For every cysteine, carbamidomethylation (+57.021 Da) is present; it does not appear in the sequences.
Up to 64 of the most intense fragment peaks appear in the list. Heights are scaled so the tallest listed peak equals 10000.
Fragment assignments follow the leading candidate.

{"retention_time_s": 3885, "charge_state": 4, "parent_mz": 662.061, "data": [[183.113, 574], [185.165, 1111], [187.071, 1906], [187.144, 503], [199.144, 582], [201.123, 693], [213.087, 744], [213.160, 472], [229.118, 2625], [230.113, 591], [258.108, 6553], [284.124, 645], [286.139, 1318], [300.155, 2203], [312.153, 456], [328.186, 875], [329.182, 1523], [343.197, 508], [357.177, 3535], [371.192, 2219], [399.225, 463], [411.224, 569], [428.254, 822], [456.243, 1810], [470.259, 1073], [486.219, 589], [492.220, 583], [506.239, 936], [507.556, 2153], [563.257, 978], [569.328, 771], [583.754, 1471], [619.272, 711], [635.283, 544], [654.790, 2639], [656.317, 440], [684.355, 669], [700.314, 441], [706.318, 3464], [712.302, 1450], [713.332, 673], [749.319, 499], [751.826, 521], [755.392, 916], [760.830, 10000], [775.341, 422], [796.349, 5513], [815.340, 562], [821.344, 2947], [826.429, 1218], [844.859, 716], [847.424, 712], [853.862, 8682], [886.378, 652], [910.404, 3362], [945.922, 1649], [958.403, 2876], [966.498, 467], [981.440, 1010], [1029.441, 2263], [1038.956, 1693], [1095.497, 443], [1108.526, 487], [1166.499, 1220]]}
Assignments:
  760.830 y_14++
  853.862 y_16++
  258.108 b_3
  796.349 y_15++
  357.177 b_4
  706.318 y_6
  910.404 y_17++
  821.344 y_7
  958.403 y_8
  654.790 y_12++
  229.118 int(EV)
  1029.441 y_9
  371.192 int(IDAA)
  300.155 int(IDA)
  507.556 y_14+++
  187.071 int(GE)
  456.243 b_5
  1038.956 y_20++
  945.922 y_18++
  329.182 a_4
  583.754 y_10++
  712.302 y_13++
  286.139 int(GEV)
  1166.499 y_10
  826.429 b_9
  185.165 int(VI-CO)
  981.440 y_19++
  563.257 int(PDAAHA)
  506.239 y_4
  755.392 b_8
  328.186 int(EVV)
  569.328 b_6
  213.087 int(PD)
  844.859 y_16-H2O++
  619.272 y_11++
  201.123 int(EV-CO)
  684.355 b_7
  284.124 int(DAP)
  230.113 a_3
  492.220 int(PDAAH)
  199.144 int(VV)
  635.283 y_5
  751.826 y_14-H2O++
  213.160 int(VI)
  399.225 int(VIDA)
  1095.497 y_21++
Candidate: AGEVVIDAAIDAPDAAHAHDAEAMER
Confidence: 99%
PTMs: none
Molecular formula: C110H173N33O41S
Backbone bonds with an ion: 20 of 25
Neutral mass: 2644.215 Da
Stretches of unproven order: A1-E3, A23-R26

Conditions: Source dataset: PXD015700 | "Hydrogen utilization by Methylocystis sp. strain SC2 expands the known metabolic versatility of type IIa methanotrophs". In terms of species, the sample is from Methylocystis hydrogenophila. Sample details: strain: SC2; material: cells. Digest: trypsin. MS/MS acquired on Q Exactive.